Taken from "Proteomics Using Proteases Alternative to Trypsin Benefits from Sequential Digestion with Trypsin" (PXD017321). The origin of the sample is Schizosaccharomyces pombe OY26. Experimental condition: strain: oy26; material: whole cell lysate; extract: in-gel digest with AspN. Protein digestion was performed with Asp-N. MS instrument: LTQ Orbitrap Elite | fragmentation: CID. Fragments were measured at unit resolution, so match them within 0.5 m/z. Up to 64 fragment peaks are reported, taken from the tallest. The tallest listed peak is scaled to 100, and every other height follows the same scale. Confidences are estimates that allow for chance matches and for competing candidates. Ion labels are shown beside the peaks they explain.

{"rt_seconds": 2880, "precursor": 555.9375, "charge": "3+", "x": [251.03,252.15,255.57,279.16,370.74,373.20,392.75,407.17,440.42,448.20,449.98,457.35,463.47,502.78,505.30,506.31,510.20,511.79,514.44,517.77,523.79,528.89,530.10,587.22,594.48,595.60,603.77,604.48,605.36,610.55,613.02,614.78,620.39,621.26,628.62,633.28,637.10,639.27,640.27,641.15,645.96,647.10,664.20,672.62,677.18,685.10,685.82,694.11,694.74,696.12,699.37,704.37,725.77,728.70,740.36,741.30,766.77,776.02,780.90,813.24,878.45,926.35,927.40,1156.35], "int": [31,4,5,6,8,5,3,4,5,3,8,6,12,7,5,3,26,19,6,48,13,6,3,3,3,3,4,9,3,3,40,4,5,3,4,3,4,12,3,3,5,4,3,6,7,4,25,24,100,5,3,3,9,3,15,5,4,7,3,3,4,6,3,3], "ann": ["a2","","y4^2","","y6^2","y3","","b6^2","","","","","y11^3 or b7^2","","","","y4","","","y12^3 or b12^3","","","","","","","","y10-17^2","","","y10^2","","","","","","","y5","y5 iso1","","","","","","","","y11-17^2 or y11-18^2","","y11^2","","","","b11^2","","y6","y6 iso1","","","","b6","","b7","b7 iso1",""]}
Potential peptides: {"DYYQRSLTEHRTP": "very strong"}
PTMs: none | Monoisotopic mass: 1664.7907 Da | Mass error: -0.0 ppm | Share of listed intensity explained: 61% | Cleavages seen: 8 of 12 | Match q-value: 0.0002 | Source protein: Heat shock protein sti1 homolog (sti1, Q9USI5) | Location: 360-372 | Protein's organism: Schizosaccharomyces pombe | Neutral mass: 1664.791 Da | Stretches of unproven order: D1-Y2, Q4-S6, T12-P13